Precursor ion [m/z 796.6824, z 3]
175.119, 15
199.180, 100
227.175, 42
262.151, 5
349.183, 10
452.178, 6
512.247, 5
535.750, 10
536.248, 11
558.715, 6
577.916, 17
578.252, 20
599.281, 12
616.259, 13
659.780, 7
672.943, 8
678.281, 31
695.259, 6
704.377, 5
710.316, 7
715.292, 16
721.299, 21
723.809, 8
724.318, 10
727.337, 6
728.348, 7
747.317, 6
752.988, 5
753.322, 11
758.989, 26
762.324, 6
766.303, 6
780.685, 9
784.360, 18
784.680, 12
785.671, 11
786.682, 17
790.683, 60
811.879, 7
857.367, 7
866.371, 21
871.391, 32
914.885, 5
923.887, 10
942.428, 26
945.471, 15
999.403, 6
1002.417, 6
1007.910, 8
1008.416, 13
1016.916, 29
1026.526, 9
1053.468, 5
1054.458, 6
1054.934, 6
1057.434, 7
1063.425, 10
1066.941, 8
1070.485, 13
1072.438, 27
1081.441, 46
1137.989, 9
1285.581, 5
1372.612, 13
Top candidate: LLEGEDAHLSSQQASGQSYSSR + a calcium ion in place of two protons (+37.947 Da) (site open)
Confidence: 90%
Protein: Keratin, type I cytoskeletal 16 (KRT16, P08779)
Location: 420-441
Precursor neutral mass: 2387.025 Da
Matched peaks:
175.119  y1
199.180  a2
227.175  b2
262.151  y2
349.183  y3
452.178  b8 2+
512.247  y4
535.750  y10 2+
536.248  y10 2+ 13C
599.281  y5
659.780  b12 2+
678.281  y19 3+
695.259  b6
710.316  y6-NH3
715.292  b13-NH3 2+
721.299  y20 3+
723.809  b13 2+
727.337  y6
758.989  y21 3+
766.303  b7
784.360  y7
790.683  prec-H2O 3+
811.879  y15 2+
871.391  y8
914.885  y17-H2O 2+
923.887  y17 2+
942.428  y9
1007.910  y19-H2O 2+
1008.416  y19-NH3 2+
1016.916  y19 2+
1053.468  y10-NH3
1054.934  b20-H2O 2+
1070.485  y10
1072.438  y20-H2O 2+
1081.441  y20 2+
1137.989  y21 2+
1285.581  y12
1372.612  y13

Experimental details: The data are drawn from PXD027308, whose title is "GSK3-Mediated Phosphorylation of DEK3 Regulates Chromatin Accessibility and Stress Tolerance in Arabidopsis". Sample origin: Arabidopsis thaliana. Sample conditions: material: seedling nuclei; time: 10 days old; genotype: DEK3-GFP wild type; treatment: GFP immunoprecipitation; extract: anti-GFP pull-down of cross-linked nuclear extract. The digesting enzyme was trypsin. Spectra were recorded on Q Exactive using HCD fragmentation.